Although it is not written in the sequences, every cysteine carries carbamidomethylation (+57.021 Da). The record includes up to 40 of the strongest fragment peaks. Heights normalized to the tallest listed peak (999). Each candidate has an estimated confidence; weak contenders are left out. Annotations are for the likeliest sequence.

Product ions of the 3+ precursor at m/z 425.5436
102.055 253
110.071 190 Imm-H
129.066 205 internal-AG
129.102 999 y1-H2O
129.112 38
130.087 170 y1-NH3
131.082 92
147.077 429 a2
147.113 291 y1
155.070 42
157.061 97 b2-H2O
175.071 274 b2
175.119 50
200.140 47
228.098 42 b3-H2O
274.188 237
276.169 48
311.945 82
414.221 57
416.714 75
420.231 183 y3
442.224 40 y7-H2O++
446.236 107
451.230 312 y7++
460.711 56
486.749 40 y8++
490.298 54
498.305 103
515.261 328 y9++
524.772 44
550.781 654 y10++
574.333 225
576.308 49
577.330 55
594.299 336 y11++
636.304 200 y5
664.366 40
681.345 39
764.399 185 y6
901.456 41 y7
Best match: SSAGAHKTDCLK (very high, 99%)
Mods: only the fixed ones
Chemical formula: C51H87N17O19S
Share of listed intensity explained: 74%
Bond coverage: 9 of 11
Protein's organism: Homo sapiens
Residues whose order the peaks leave open: T8-D9, C10-L11

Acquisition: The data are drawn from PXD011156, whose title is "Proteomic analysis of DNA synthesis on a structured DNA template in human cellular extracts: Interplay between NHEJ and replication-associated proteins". Material from Homo sapiens was analysed. The study asks which proteins from human cell-free extracts bind a structured single-stranded DNA template containing hairpins during primer extension, and how they affect DNA synthesis. Proteins bound to the template were analysed by proteomics, including conditions with DNA-PKcs inhibition and with double-stranded oligos that sequester the DNA-PK complex. Spectrometer: Q Exactive.